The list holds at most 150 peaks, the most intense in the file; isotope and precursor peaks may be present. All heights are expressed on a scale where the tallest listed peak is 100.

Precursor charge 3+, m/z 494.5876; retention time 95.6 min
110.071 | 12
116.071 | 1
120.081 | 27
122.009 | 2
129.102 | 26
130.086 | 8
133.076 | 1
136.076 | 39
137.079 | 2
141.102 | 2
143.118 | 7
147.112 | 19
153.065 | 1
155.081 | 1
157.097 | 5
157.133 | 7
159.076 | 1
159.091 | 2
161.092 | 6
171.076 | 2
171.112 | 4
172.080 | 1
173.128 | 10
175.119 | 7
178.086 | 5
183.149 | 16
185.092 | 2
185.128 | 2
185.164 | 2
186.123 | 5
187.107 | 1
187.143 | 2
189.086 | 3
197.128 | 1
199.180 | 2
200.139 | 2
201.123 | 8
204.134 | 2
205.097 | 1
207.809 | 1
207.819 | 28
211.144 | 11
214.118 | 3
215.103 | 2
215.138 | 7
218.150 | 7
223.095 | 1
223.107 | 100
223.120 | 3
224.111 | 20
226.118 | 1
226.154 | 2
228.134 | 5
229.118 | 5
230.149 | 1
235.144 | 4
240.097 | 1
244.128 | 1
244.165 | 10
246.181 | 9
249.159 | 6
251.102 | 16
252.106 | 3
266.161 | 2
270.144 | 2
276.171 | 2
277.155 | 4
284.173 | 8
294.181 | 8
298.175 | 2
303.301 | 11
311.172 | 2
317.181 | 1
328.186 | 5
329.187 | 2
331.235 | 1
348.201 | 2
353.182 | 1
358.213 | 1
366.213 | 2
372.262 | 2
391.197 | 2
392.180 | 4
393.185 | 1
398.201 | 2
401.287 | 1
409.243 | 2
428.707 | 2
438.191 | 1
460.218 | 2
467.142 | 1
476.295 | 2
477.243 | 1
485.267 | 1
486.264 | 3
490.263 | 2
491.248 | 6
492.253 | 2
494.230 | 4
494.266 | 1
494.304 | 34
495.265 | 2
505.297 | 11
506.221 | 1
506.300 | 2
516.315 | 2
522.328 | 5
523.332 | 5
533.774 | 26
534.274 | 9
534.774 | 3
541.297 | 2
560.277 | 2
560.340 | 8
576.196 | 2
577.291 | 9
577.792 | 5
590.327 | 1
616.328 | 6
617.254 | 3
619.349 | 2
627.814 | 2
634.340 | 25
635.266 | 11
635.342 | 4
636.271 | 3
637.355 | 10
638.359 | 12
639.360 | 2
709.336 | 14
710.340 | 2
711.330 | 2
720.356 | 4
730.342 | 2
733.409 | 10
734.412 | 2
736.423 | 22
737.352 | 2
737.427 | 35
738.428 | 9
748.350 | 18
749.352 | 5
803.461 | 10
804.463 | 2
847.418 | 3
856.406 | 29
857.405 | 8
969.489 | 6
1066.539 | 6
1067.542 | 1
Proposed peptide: GGLTSPIFC[Methylthio]STKPK (99%)
Chemical formula: C65H108N16O19S2 | Calculated mass: 1480.7418 Da | Bonds covered: 10 of 13 | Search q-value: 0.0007 | Protein: Proline-rich protein 12 (Prr12, E9PYL2) | Species: Mus musculus | Precursor neutral mass: 1480.741 Da | Order not shown by the fragments: G1-L3, S10-T11
Assignments:
m/z 120.081: imm(F)
m/z 129.102: y1-H2O
m/z 130.086: y1-NH3
m/z 147.112: y1
m/z 200.139: a3
m/z 226.154: y2-H2O
m/z 228.134: b3
m/z 244.165: y2
m/z 298.175: SPI internal
m/z 311.172: b4-H2O
m/z 317.181: STK internal
m/z 358.213: PIF internal
m/z 372.262: y3
m/z 398.201: b5-H2O
m/z 428.707: y7++
m/z 533.774: y9++
m/z 534.274: y9++ M+1
m/z 534.774: y9++ M+2
m/z 560.340: y5
m/z 577.291: y10++
m/z 577.792: y10++ M+1
m/z 627.814: y11++
m/z 709.336: y6
m/z 710.340: y6 M+1
m/z 856.406: y7
m/z 857.405: y7 M+1
m/z 969.489: y8
m/z 1066.539: y9
m/z 1067.542: y9 M+1
Probable co-eluting peptide: SYVDLYVK, charge 2, m/z 493.76; its peaks: y2 246.181, b2 251.102, y3 409.243, y4 522.328, y5 637.355, y6 736.423

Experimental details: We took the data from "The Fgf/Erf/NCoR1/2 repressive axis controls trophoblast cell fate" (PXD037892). The sample is from Mus musculus. Sample conditions: strain: TSGFP trophoblast stem cell line; material: trophoblast stem cells; genotype: Tbl1x-3xFlag overexpression; treatment: PD0325901; dose: 3 µM; extract: anti-FLAG co-immunoprecipitation of nuclear extract, on-bead digest; method: Q Exactive HF. Digestion enzyme: trypsin. Peptide fragmentation: HCD.